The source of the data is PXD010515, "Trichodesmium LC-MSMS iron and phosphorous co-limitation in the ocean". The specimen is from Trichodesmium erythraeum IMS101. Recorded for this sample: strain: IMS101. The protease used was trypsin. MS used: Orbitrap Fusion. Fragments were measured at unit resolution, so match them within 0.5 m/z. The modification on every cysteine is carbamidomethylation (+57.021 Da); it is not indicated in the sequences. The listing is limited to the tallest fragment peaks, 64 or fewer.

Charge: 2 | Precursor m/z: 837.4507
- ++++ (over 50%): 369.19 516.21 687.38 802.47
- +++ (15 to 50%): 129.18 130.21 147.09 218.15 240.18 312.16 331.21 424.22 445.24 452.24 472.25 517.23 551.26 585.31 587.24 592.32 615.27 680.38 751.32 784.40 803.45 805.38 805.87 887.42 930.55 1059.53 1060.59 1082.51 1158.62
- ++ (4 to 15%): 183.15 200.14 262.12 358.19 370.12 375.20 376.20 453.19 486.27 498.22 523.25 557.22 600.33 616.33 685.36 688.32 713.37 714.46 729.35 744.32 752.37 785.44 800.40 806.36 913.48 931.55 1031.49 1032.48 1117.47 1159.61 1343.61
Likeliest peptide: [Gln->pyro-Glu]-QSLGM[Oxidation]VEKPIFNLAK
Confidence: confident, 99%
Formula: C76H124N18O22S
Theoretical neutral mass: 1672.8858 Da
Share of listed intensity explained: 59%
Bond coverage: 11 of 14
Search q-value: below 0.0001
Source protein: Uncharacterized protein (Tery_3815, Q10Y15)
Protein positions: 39-53
Protein's organism: Trichodesmium erythraeum
Neutral mass: 1672.887 Da
Order not fixed by the main ion series: Q1-L3, P9-I10
Fragment annotation: y(7) at 802.47 | b(4) at 369.19 | b(5) at 516.21 | y(6)-H2O at 687.38 | y(7) iso1 at 803.45 | y(9) at 1059.53 | y(2) at 218.15 | y(8) at 930.55 | y(1)-H2O at 129.18 | b(3) at 312.16 | y(5) at 592.32 | y(1) at 147.09 | y(10) at 1158.62 | y(4) at 445.24 | y(9) iso1 at 1060.59 | b(6) at 615.27 | a(6) at 587.24 | y(3) at 331.21 | b(5) iso1 at 517.23 | b(10) at 1082.51 | b(7) at 744.32 | y(8) iso1 at 931.55 | y(6)-H2O iso1 at 688.32 | b(12) at 1343.61 | b(4) iso1 at 370.12 | b(5)-H2O at 498.22 | y(10) iso1 at 1159.61 | y(2)-H2O at 200.14 | b(6) iso1 at 616.33